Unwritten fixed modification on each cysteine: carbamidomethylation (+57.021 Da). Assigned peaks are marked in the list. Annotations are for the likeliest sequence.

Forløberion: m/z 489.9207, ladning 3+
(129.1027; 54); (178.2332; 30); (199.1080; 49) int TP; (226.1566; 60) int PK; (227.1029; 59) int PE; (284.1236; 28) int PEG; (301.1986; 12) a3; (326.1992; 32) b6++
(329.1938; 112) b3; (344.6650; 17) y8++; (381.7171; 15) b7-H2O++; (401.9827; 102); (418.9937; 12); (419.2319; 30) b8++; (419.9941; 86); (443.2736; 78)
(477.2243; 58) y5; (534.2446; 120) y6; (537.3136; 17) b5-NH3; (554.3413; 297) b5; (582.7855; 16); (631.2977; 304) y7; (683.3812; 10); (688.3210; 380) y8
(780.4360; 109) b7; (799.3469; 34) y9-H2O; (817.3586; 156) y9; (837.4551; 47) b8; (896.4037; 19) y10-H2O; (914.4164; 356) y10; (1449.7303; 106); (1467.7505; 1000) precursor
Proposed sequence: RATPKPEGPGGMGGR - confident, 99%
Modified residues: none
Precursor mass error: -0.7 ppm
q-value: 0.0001
From protein: RNA-binding protein squid isoform X1 (LOC113493348, A0A7E5VFM7)
Residues: 196-210
Organism: Trichoplusia ni

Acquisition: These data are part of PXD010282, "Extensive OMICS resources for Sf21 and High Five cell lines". Species in the dataset: Spodoptera frugiperda and Trichoplusia ni. The sample: strain: High Five; material: cells; extract: tryptic peptides, high pH reversed-phase prefractionated; method: MaxQuant Andromeda peak list, HCD FTMS. For digestion, trypsin was used. Peaks come from MaxQuant's processed lists, in which most multiply charged fragments are given as 1+.